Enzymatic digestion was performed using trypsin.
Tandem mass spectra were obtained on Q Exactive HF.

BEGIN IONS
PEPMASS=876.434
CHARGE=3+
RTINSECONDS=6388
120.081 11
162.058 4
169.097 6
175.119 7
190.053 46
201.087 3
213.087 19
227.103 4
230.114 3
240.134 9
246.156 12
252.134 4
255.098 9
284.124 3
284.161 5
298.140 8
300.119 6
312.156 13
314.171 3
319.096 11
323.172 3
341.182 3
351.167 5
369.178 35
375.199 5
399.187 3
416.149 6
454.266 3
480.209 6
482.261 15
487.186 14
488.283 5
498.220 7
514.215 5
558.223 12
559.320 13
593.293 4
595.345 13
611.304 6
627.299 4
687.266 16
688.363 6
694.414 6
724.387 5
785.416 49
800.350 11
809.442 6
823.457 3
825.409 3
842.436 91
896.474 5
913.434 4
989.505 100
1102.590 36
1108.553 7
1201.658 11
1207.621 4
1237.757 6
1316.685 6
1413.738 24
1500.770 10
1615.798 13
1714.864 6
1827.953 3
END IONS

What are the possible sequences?
[Acetyl]-M[Oxidation]EPAAEILVDSPDVIFGPEAIEAR 99%

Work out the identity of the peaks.
- F immonium, 120.081
- a1, 162.058
- int. PA, 169.097
- y1, 175.119
- b1, 190.053
- int. AE, 201.087
- int. PD, 213.087
- int. EP, 227.103
- int. PAA, 240.134
- y2, 246.156
- b2-64, 255.098
- int. GPE, 284.124
- int. EPA, 298.140
- int. DSP, 300.119
- int. PDV, 312.156
- int. AEI, 314.171
- b2, 319.096
- int. EPAA, 369.178
- y3, 375.199
- int. VDSP, 399.187
- b3, 416.149
- int. PAAEI, 482.261
- b4, 487.186
- y4, 488.283
- b5, 558.223
- y5, 559.320
- int. PAAEIL, 595.345
- int. PEAIEA, 611.304
- b6, 687.266
- y6, 688.363
- y7, 785.416
- b7, 800.350
- y8-17, 825.409
- y8, 842.436
- b8, 913.434
- y9, 989.505
- y10, 1102.590
- y11, 1201.658
- y12, 1316.685
- y13, 1413.738
- y14, 1500.770
- y15, 1615.798
- y16, 1714.864
- y17, 1827.953